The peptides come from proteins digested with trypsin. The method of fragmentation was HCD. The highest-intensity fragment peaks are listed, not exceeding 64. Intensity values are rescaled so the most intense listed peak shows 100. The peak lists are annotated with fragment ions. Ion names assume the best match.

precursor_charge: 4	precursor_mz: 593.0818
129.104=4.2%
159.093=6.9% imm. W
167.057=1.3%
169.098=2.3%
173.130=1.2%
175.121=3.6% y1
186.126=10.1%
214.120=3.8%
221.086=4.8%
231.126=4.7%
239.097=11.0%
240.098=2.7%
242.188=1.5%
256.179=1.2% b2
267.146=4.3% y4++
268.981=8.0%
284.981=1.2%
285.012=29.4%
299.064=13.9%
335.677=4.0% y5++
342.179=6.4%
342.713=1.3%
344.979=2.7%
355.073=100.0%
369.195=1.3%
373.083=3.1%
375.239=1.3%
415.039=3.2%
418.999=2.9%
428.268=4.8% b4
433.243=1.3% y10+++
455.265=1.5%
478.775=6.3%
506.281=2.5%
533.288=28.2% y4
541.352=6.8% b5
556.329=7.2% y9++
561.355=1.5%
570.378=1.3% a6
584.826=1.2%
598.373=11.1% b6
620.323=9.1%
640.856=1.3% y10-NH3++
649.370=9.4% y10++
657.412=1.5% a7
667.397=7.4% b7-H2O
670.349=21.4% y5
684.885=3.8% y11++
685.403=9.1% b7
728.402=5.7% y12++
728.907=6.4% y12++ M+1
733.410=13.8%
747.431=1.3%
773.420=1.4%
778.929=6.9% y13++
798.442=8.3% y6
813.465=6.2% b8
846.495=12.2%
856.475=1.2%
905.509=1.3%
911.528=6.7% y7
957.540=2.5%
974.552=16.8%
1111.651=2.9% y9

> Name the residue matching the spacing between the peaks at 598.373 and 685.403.
Taking the difference yields 87.030, in agreement with serine (S), residue mass 87.032.

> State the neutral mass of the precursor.
It is 2368.298 Da, since (m/z − 1.00728) × 4 gives that value.

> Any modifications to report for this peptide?
The answer is no.

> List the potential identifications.
VRATLGSQTSAWSILKHPFNR
Assignment confidence: 99%

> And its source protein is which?
Interleukin-20 receptor subunit beta (IL20RB, Q6UXL0), residues 113 to 133.

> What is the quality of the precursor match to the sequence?
The expected m/z is 593.0764, making the error +9.1 ppm.

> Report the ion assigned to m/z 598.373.
The peak at m/z 598.373 is the ion b6, which here means the first 6 residues (VRATLG), charge 1+.

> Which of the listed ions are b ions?
b2, b4, b5, b6, b7 and b8.